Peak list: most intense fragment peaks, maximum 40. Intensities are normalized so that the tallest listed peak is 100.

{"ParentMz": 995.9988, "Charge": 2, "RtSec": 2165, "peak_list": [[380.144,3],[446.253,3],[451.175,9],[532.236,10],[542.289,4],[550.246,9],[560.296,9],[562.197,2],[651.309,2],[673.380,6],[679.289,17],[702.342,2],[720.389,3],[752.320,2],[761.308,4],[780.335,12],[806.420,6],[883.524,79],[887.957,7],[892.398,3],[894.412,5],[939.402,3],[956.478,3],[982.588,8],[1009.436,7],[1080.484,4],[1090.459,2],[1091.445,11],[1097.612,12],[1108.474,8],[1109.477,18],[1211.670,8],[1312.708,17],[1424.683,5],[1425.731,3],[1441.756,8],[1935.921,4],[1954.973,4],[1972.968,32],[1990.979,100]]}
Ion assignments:
m/z 380.144: b3
m/z 446.253: y4
m/z 451.175: b4
m/z 532.236: b5-H2O
m/z 542.289: y5-H2O
m/z 550.246: b5
m/z 560.296: y5
m/z 673.380: y6
m/z 679.289: b6
m/z 780.335: b7
m/z 806.420: y15++
m/z 883.524: y8
m/z 887.957: y16++
m/z 982.588: y9
m/z 1090.459: b10-H2O
m/z 1091.445: b10-NH3
m/z 1097.612: y10
m/z 1108.474: b10
m/z 1211.670: y11
m/z 1312.708: y12
m/z 1441.756: y13
m/z 1990.979: precursor
Top candidate: DTYAVETNDVPLLNEGLK
Reliability: 0.99
Modified residues: none
Molecular formula: C87H139N21O32
Theoretical neutral mass: 1989.9895 Da
Precursor error: -3.2 ppm
Intensity explained: 77%
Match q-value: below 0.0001
Protein: Sorting nexin MVP1 (PDIGIT_LOCUS14420, A0A9W4XWQ1)
Location: 391-408
Taxon: Periconia digitata
Stretches of unproven order: D1-T2, P11-L12, E15-K18

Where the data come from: Organism(s): Periconia digitata. Conditions of this sample: strain: Y3 (CNCM I-4278); material: mycelium. The peptides come from proteins digested with trypsin. The data come from timsTOF Pro.